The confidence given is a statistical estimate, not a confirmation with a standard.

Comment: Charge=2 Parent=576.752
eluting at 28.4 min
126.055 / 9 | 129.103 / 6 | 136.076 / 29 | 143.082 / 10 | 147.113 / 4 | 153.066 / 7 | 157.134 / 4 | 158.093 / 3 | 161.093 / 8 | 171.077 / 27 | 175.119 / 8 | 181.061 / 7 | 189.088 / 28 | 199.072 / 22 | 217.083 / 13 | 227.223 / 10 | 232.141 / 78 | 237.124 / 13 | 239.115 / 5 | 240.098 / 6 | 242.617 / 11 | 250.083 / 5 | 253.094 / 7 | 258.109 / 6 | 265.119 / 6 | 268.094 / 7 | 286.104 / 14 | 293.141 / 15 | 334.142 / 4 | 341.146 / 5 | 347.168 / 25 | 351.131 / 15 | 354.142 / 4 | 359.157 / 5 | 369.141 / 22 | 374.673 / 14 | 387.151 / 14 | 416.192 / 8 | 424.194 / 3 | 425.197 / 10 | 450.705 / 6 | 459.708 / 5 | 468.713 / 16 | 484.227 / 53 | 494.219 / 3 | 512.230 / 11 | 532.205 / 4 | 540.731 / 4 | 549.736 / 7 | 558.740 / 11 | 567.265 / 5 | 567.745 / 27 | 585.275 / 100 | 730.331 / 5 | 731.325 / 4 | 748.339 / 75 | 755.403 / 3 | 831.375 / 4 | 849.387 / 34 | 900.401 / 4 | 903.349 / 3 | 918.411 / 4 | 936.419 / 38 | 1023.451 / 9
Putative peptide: ESSTYTHDGR
Estimated confidence: confident
Alternatives: none close
Modified residues: none | Formula: C46H69N15O20 | Cleavages seen: 9 of 9 | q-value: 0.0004 | Protein's organism: Danio rerio | Observed mass: 1151.489 Da
Assignments:
175.12  y1
232.14  y2
347.17  y3
484.23  y4
585.28  y5
293.14  y5++
748.34  y6
374.67  y6++
849.39  y7
425.20  y7++
936.42  y8
468.71  y8++
1023.45  y9
512.23  y9++
217.08  b2
158.09  y1-NH3
567.27  y5-H2O
730.33  y6-H2O
831.38  y7-H2O
416.19  y7-H2O++
918.41  y8-H2O
459.71  y8-H2O++
199.07  b2-H2O
286.10  b3-H2O
387.15  b4-H2O
903.35  b8-H2O
189.09  a2
567.75  precursor-H2O++
237.12  internal TY-CO
239.12  internal TH
253.09  internal HD
265.12  internal TY
354.14  internal THD
136.08  immonium Y

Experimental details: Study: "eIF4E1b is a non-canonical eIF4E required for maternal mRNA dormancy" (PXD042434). Origin (species): Danio rerio. The sample was digested using trypsin. The fragmentation method was HCD.